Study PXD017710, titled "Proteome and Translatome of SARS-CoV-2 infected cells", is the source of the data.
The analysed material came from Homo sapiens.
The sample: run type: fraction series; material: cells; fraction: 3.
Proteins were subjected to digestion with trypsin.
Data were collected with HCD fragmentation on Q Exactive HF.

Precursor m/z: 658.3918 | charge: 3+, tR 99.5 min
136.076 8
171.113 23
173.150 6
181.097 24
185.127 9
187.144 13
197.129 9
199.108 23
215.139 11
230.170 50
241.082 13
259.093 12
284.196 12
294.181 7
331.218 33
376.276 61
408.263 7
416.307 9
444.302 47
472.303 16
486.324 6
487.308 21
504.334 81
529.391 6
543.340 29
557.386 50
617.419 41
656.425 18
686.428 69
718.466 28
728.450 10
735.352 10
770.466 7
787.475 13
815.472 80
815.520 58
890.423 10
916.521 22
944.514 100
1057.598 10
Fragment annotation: y1 at 376.276, y2 at 504.334, y3 at 617.419, y4 at 718.466, y5 at 815.520, y5^2 at 408.263, b1 at 331.218, b2 at 444.302, b3 at 557.386, b4 at 686.428, b5 at 815.472, b6 at 944.514, b7 at 1057.598, y2-18 at 486.324, y2-17 at 487.308, a2 at 416.307, a3 at 529.391, a5 at 787.475, a6 at 916.521, internal TP-28 at 171.113, internal TP-18 at 181.097, internal IT-28 at 187.144, internal IT-18 at 197.129, internal TP at 199.108, internal IT at 215.139, internal EE-18 at 241.082, internal EE at 259.093, whole tag at 230.170
Peptide: [TMT6plex]-TILEEEITPTIQK[TMT6plex] (99%)
Chemical formula: C83[13C]8H155N17[15N]2O28 | Monoisotopic mass: 1972.1498 Da | Share of listed intensity explained: 87% | Bonds covered: 12 of 12 | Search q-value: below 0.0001 | Taxon: Homo sapiens